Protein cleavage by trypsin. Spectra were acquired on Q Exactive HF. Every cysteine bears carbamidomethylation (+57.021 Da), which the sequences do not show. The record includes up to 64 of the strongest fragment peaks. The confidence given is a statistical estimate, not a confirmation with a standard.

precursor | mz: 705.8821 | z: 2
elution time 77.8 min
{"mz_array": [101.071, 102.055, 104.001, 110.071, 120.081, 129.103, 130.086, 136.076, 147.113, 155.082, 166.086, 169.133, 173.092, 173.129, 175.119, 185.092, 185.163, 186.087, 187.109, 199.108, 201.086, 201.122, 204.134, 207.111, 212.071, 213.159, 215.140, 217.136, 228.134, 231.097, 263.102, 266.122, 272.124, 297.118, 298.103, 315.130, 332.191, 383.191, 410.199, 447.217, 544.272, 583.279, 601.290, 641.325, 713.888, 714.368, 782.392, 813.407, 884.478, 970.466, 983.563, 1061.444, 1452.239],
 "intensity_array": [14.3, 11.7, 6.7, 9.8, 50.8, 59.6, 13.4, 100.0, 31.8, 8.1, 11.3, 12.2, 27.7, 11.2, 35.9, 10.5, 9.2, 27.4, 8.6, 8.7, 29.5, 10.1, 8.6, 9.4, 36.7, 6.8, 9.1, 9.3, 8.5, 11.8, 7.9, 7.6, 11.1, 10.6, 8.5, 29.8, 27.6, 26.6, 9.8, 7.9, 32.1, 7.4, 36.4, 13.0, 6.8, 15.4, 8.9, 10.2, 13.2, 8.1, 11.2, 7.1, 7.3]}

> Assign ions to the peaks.
101.071 -> a1; 102.055 -> Imm-E; 129.103 -> y1-H2O; 130.086 -> y1-NH3; 147.113 -> y1; 186.087 -> b2; 187.109 -> y2-NH3; 204.134 -> y2; 297.118 -> b3-H2O; 298.103 -> b3-NH3; 315.130 -> b3; 332.191 -> y4; 383.191 -> LGPN[Deamidated] internal; 410.199 -> b4-H2O; 447.217 -> y5; 544.272 -> y6; 601.290 -> y7; 714.368 -> y8; 884.478 -> y10; 983.563 -> y11

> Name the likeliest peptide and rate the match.
QGEIVGLLGPN[Deamidated]GAGK 99%

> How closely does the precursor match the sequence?
Calculated m/z: 705.8830; error: -1.3 ppm.

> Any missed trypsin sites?
None present.